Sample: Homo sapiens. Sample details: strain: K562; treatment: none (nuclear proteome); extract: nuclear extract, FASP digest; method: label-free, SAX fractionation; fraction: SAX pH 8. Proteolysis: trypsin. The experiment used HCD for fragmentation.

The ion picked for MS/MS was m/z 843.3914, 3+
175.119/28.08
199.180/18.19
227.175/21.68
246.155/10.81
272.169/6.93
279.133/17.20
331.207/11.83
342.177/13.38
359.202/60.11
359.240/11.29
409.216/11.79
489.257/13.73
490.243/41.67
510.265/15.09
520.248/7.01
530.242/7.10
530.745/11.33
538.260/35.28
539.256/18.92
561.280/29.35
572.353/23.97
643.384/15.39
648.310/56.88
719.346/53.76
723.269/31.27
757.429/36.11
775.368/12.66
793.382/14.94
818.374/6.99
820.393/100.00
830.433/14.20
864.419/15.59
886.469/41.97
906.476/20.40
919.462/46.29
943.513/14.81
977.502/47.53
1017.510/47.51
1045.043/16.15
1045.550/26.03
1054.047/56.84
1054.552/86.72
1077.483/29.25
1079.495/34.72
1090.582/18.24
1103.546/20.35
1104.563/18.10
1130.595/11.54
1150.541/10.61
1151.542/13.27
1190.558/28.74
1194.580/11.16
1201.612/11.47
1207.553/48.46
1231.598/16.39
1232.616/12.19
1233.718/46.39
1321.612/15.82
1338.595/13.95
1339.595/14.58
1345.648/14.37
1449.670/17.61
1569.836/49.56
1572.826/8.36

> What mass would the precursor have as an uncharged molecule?
Evaluating 3 × (m/z − 1.00728) gives 2527.152 Da.

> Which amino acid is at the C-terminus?
Arginine, symbol R.

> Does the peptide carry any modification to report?
Yes, it has carbamidomethylation on C15.

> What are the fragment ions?
175.119 → y1+
342.177 → y3-NH3+
359.202 → y3+
490.243 → y4+
530.242 → b10-H2O++
539.256 → b10++
561.280 → y5+
648.310 → y6+
719.346 → y7+
818.374 → b7+
820.393 → y8+
919.462 → y9+
1077.483 → b10+
1079.495 → y10+
1150.541 → y11+
1151.542 → y11+ isotope
1190.558 → b11+
1207.553 → y12+
1321.612 → b12+
1338.595 → y13+
1339.595 → y13+ isotope
1449.670 → b14+

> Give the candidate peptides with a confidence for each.
KDMNDTLTSALMGAC(+57.02)VTASAMPSR 99%

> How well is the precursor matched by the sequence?
We calculate m/z 843.3919, so the error is -0.6 ppm.

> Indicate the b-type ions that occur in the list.
b7, b10, b11, b12 and b14.

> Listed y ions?
y1, y3, y4, y5, y6, y7, y8, y9, y10, y11, y12 and y13.